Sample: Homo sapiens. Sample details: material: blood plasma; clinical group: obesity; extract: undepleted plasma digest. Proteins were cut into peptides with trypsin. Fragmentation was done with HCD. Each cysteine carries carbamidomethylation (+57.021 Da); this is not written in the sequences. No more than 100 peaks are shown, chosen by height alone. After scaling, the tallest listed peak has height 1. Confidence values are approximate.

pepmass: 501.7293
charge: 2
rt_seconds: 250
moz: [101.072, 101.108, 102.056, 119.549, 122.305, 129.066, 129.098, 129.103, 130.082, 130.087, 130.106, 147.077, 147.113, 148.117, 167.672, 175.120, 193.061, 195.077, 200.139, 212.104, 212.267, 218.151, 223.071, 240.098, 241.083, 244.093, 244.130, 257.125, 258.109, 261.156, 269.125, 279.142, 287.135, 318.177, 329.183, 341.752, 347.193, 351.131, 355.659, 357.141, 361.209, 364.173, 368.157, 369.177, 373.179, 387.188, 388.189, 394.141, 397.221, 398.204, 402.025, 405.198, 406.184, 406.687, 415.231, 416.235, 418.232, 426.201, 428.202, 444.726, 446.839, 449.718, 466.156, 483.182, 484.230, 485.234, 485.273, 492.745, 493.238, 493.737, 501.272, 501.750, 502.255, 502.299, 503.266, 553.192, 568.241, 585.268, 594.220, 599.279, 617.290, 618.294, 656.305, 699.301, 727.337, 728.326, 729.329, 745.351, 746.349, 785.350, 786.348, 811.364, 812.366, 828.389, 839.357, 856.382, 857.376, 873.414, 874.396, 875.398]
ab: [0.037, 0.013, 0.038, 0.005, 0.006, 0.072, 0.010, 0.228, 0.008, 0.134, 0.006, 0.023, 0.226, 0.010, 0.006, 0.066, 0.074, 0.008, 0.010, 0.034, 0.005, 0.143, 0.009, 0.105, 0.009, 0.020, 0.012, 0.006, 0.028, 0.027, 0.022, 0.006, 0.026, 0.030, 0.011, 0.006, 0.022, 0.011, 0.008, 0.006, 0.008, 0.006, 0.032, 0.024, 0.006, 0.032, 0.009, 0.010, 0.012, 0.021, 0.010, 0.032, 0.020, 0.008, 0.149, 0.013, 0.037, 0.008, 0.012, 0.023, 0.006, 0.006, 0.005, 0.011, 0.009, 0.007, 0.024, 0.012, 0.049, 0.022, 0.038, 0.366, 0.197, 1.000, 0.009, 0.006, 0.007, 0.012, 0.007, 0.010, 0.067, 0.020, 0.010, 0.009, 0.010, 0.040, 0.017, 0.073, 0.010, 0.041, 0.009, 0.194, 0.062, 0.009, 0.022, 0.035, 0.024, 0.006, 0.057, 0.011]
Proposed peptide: EQQDSPGNK (prob. 0.99)
Modifications: none; Elemental formula: C39H63N13O18; Mass error: +2.6 ppm; Intensity explained: 33%; Bonds covered: 7 of 8; Protein: Alpha-2-antiplasmin (SERPINF2, P08697); Residues: 446-454; Observed mass: 1001.444 Da; Residues the ladder does not order: D4-S5
Marked peaks: 101.072 is Imm-Q, 101.108 is Imm-K, 102.056 is a1, 129.103 is y1-H2O, 130.087 is y1-NH3, 130.106 is y1-H2O iso1, 147.113 is y1, 148.117 is y1 iso1, 240.098 is b2-H2O, 241.083 is b2-NH3, 244.130 is y2-NH3, 258.109 is b2, 261.156 is y2, 269.125 is internal-PGN, 318.177 is y3, 357.141 is internal-DSPG, 364.173 is y7-H2O^2+, 368.157 is b3-H2O, 373.179 is y7^2+, 397.221 is y4-H2O, 398.204 is y4-NH3, 415.231 is y4, 416.235 is y4 iso1, 428.202 is y8-H2O^2+, 483.182 is b4-H2O, 599.279 is y6-H2O, 617.290 is y6, 618.294 is y6 iso1, 727.337 is y7-H2O, 728.326 is y7-NH3, 729.329 is y7-NH3 iso1, 745.351 is y7, 746.349 is y7 iso1, 856.382 is y8-NH3, 873.414 is y8